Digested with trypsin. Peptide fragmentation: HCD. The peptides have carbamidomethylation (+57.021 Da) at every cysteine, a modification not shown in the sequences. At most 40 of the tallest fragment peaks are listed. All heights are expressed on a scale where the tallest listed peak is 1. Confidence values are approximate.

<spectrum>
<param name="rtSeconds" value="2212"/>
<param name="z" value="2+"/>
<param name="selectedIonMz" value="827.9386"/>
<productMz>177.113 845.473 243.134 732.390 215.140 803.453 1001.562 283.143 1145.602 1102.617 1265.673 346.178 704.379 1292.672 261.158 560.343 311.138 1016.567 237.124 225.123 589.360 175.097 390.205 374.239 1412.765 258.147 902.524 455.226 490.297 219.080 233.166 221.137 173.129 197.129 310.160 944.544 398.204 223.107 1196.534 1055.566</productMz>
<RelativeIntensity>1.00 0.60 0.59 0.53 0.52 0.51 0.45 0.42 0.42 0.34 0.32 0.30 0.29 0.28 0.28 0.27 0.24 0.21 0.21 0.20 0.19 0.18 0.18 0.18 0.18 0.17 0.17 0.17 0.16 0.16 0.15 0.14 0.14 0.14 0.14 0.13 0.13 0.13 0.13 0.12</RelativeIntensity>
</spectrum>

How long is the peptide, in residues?
15 residues.

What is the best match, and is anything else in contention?
ELFYTGVIGDSVLNK, probability 0.99

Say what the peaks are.
215.140 a2; 225.123 b2-H2O; 243.134 b2; 258.147 TGV internal; 261.158 y2; 283.143 FY-CO internal; 311.138 FY internal; 374.239 y3; 390.205 b3; 560.343 y5; 732.390 y7; 845.473 y8; 944.544 y9; 1001.562 y10; 1102.617 y11; 1265.673 y12; 1412.765 y13